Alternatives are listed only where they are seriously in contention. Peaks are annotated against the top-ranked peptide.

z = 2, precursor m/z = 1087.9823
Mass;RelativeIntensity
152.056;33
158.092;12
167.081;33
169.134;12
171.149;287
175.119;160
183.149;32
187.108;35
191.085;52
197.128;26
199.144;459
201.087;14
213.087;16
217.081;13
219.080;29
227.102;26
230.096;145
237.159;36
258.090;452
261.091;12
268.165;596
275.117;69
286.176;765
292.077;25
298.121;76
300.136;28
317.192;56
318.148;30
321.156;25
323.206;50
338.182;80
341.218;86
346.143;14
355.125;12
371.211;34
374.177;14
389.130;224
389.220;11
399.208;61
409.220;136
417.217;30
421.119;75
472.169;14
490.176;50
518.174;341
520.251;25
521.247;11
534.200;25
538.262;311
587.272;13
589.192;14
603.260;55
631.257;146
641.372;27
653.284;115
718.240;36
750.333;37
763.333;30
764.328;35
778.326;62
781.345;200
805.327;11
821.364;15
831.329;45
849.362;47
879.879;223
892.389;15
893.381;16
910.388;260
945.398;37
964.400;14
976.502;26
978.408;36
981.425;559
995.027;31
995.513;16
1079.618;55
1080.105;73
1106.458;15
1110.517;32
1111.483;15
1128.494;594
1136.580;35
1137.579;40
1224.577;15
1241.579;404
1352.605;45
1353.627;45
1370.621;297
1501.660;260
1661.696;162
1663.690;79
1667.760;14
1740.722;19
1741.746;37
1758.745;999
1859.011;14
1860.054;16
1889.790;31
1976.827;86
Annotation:
1758.75: y14
286.18: b3
268.17: b3-H2O
1128.49: y9
981.43: y8
199.14: b2
258.09: PC[+57.0215] internal
1241.58: y10
518.17: PC[+57.0215]ME internal
538.26: y4
1370.62: y11
171.15: a2
910.39: y7
1501.66: y12
389.13: MPC[+57.0215] internal
879.88: y14²⁺
781.35: y6
1661.70: y13
175.12: y1
631.26: PC[+57.0215]MEL internal
230.10: PC[+57.0215]-CO internal
409.22: y3
653.28: y5
1976.83: y16
338.18: y2
421.12: C[+57.0215]ME internal
778.33: PC[+57.0215]MELF internal
399.21: b4-H2O
191.09: SM-CO internal
1352.61: y11-H2O
945.40: y15²⁺
187.11: VS internal
1889.79: y15
763.33: y6-H2O
318.15: VSM internal
417.22: b4
219.08: SM internal
300.14: VSM-H2O internal
321.16: y2-NH3
292.08: C[+57.0215]M internal
520.25: y4-H2O
1740.72: y14-H2O
201.09: AE internal
964.40: y8-NH3
374.18: MEL internal
261.09: ME internal
158.09: y1-NH3
389.22: a4
Top candidate: VVSMPC[+57.0215]MELFAEQDEAYR (confidence 99%)
Mods: carbamidomethylation on C6
Monoisotopic mass: 2173.9482 Da
Mass error: +0.8 ppm
Measured neutral mass: 2173.950 Da
Order taken from the database: none

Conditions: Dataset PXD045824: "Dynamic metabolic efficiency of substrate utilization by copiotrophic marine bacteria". The study covers Alteromonas macleodii and Ruegeria pomeroyi DSS-3. Recorded for this sample: strain: DSS-3; material: cells; medium: glucose + acetate. Proteolytic enzyme: trypsin. Spectra were acquired on Orbitrap Fusion.